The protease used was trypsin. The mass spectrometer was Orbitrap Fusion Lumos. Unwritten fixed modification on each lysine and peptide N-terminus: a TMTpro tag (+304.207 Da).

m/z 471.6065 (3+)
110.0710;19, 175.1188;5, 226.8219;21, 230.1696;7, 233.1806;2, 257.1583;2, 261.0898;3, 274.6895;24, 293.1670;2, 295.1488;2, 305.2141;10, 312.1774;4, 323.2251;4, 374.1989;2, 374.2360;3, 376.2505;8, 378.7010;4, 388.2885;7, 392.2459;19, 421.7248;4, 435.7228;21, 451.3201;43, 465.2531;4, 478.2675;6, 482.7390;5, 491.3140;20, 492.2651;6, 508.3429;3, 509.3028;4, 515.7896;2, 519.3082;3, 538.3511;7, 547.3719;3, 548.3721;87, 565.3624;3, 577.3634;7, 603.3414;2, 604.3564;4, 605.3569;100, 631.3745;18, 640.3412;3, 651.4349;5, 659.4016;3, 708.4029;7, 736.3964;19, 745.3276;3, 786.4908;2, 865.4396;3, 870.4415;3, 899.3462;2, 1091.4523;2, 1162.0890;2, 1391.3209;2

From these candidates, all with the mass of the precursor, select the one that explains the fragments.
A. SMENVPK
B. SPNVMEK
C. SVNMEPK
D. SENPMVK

Answer C: SVNMEPK. Ion types: b and y; matched: 5 for A, 3 for B, 8 for C and 2 for D.

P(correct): 0.99
Fragment annotation: 451.3201 -> y1; 548.3721 -> y2; 274.6895 -> y2²⁺; 392.2459 -> b1; 491.3140 -> b2; 605.3569 -> b3; 736.3964 -> b4; 865.4396 -> b5; 659.4016 -> y3-H2O; 577.3634 -> a3; 708.4029 -> a4; 261.0898 -> ME internal; 305.2141 -> tag ion